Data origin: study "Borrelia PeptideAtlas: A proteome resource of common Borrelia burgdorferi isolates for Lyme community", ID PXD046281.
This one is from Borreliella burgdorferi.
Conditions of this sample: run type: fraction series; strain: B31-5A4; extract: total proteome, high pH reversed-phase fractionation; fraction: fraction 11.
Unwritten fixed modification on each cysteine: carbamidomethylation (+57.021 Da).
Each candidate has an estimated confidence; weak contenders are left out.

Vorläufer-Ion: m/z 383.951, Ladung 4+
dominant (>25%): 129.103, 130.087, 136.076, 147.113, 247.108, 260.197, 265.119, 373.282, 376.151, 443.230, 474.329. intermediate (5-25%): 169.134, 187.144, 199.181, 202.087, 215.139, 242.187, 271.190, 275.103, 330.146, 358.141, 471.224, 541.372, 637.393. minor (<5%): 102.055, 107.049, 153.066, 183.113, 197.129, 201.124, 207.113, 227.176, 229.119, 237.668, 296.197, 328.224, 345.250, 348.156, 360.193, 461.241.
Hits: unknown
Observed mass: 1531.775 Da